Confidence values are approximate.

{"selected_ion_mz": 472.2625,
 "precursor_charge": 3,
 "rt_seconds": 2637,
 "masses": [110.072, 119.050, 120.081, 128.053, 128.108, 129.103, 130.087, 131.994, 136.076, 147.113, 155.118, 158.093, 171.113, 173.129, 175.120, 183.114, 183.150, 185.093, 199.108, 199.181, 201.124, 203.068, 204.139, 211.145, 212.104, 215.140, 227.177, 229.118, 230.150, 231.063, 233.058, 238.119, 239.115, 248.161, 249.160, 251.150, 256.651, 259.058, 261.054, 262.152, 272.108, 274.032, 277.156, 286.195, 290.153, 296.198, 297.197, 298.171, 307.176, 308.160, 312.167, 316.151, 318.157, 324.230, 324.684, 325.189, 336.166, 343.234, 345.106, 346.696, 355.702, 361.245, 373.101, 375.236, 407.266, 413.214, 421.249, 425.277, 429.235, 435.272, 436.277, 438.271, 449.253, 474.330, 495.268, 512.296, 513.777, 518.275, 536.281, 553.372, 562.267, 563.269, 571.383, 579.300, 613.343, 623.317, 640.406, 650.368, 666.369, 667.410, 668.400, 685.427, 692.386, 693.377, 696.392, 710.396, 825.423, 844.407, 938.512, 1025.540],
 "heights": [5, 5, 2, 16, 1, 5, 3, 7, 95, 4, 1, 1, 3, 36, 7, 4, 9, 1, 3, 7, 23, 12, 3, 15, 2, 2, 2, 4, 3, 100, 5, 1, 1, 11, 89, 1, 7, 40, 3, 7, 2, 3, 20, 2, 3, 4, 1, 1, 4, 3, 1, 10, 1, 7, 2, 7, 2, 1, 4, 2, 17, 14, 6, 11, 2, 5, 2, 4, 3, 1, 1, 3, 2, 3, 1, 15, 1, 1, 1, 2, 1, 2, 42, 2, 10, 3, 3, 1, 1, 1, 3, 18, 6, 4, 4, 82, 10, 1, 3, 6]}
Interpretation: YLISLDPTHLSR (prob. 99%)
Chemical formula: C64H103N17O19
Theoretical neutral mass: 1413.7616 Da
Precursor error: +2.9 ppm
Share of listed intensity explained: 55%
Cleavages seen: 10 of 11
Source protein: Tubby-related protein 2 (TULP2, O00295)
Residues: 333-344
Neutral mass: 1413.766 Da
Stretches of unproven order: Y1-L2
Ion assignments: imm(Y) at 136.076 | a2 at 249.160 | y6 at 710.396 | internal IS-CO at 173.129 | internal IS at 201.124 | b2 at 277.156 | y6²⁺ at 355.702 | y4 at 512.296 | y3 at 375.236 | internal SLD at 316.151 | y7 at 825.423 | y5 at 613.343 | y2 at 262.152 | internal LI-CO at 199.181 | y4²⁺ at 256.651 | y1 at 175.120 | y6-H2O at 692.386 | y9 at 1025.540 | y7²⁺ at 413.214 | imm(H) at 110.072 | internal IS-H2O at 183.114 | internal LD at 229.118 | y5²⁺ at 307.176 | internal PT at 199.108 | internal PT-CO at 171.113 | y8 at 938.512 | internal ISLD at 429.235 | internal PTHL at 449.253 | internal PTH at 336.166 | internal LI at 227.177 | y6-H2O²⁺ at 346.696 | internal HL at 251.150 | internal PTHLS at 536.281 | internal TH at 239.115 | y4-NH3 at 495.268 | internal PTH-H2O at 318.157 | y1-NH3 at 158.093 | y5-H2O²⁺ at 298.171

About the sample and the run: The analysed material came from Homo sapiens. The experiment used HCD for fragmentation.